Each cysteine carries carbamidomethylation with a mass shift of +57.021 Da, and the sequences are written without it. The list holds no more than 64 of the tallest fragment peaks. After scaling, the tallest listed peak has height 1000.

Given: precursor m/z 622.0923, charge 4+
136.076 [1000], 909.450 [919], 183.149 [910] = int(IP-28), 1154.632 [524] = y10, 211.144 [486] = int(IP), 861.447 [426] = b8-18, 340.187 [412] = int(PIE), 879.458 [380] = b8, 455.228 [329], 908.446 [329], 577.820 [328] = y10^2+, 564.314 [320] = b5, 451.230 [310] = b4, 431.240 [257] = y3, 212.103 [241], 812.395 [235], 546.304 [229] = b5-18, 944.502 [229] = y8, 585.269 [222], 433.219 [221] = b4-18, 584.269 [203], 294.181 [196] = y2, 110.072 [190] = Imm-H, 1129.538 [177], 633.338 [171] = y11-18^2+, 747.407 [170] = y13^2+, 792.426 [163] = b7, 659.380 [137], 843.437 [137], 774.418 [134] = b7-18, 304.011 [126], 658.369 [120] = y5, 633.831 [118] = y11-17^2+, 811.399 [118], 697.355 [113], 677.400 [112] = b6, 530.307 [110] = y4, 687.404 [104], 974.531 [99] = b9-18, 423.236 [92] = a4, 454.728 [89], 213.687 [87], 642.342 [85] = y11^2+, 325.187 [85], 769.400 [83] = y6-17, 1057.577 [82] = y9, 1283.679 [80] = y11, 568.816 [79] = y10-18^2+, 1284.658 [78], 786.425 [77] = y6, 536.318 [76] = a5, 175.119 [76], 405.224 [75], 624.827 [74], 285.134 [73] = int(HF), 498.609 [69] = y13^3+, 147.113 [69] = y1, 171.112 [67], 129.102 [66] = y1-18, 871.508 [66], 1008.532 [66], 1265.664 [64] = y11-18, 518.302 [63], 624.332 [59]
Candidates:
1) EALHILDSIPIEPLGTQQVHFK 0.99
Chemical formula: C114H181N29O33
Intensity explained: 59%
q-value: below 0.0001
Protein match: Molybdopterin molybdenumtransferase (moeA_1, A0AAI8QH33)
Position in protein: 12-33
Measured neutral mass: 2484.340 Da
Residues whose order the peaks leave open: E1-H4, P10-I11, G15-T16
Likely co-fragmented peptide: LGYPNIFMMR (2+, m/z 621.31): 171.112 = b2; 175.119 = y1; 584.269 = y4; 697.355 = y5; 811.399 = y6; 908.446 = y7

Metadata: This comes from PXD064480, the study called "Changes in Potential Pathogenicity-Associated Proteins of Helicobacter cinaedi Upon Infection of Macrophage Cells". Organism of origin: Helicobacter cinaedi CCUG 18818 = ATCC BAA-847. Experimental condition: strain: ATCC BAA-847. The digestion used trypsin. Spectra were acquired on Q Exactive HF.